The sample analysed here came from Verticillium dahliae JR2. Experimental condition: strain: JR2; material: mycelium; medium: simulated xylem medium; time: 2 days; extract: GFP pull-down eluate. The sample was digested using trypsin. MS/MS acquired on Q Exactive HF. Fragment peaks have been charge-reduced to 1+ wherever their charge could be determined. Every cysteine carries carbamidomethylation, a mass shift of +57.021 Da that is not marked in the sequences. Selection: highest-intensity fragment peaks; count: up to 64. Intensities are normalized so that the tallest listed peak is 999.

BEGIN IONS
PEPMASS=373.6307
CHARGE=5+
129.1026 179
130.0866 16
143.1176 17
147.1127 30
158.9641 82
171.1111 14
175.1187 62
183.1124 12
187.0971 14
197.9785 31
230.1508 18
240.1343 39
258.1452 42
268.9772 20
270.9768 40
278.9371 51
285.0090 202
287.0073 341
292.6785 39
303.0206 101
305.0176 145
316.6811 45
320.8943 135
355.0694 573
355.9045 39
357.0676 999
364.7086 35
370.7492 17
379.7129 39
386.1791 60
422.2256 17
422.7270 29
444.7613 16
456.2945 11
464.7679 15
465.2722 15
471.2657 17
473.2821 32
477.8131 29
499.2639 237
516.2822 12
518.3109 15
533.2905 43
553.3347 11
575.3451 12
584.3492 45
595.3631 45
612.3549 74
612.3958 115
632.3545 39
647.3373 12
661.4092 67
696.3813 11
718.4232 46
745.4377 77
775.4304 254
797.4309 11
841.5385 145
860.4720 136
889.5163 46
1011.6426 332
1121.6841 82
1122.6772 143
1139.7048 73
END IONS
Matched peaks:
y9 1011.64
int(LRDN) 499.26
y7 841.54
y10-NH3 1122.68
y5 612.40
y10-H2O 1121.68
b5 612.35
y10 1139.70
y1 175.12
int(RDN) 386.18
y15(3+) 584.35
y5-NH3 595.36
y8(2+) 477.81
y6(2+) 370.75
Call: ILRDNIQGITKPAIRR (confidence 0.99)
Elemental formula: C81H146N28O22; Theoretical neutral mass: 1863.1166 Da; Share of listed intensity explained: 26%; Cleavages seen: 9 of 15; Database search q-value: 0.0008; Protein match: Histone H4 (BJF96_g1698, A0A2J8CDB3); Position in protein: 22-37; Measured neutral mass: 1863.117 Da; Residues whose order the peaks leave open: L2-N5, P12-R15